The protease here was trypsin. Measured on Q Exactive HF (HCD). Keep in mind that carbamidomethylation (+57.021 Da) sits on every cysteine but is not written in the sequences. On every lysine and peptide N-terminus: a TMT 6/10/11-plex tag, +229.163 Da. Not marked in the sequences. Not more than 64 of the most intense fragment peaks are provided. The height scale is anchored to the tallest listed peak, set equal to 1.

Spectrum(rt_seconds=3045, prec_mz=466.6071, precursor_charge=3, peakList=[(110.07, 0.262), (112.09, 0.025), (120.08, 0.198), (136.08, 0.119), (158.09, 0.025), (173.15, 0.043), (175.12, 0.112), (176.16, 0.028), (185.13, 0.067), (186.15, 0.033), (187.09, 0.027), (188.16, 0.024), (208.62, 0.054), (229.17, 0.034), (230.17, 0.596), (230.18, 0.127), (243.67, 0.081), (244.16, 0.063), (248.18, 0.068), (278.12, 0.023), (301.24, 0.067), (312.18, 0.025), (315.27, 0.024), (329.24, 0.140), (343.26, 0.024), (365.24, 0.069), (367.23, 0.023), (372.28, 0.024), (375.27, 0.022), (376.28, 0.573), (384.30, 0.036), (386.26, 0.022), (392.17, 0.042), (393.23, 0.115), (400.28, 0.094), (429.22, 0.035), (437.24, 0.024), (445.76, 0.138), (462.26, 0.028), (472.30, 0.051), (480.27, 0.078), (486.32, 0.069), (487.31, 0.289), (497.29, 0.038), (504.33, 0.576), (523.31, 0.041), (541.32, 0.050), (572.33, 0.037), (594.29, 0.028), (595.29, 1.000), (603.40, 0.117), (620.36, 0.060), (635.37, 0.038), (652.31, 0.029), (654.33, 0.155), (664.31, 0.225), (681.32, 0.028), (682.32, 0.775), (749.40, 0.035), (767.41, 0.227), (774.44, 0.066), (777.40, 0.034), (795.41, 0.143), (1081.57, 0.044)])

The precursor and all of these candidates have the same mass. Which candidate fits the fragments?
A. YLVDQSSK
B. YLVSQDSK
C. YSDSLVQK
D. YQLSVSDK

C
Count the b and y ions that match: 2 for A, 2 for B, 8 for C and 2 for D.

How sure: secure, 99%
Peak labels:
136.08	immonium Y
230.17	tag ion
244.16	y2-NH3^2+
365.24	a1
376.28	y1
393.23	b1
462.26	b2-H2O
480.27	b2
486.32	y2-H2O
487.31	y2-NH3
504.33	y2
595.29	b3
603.40	y3
654.33	a4
664.31	b4-H2O
682.32	b4
767.41	a5
777.40	b5-H2O
795.41	b5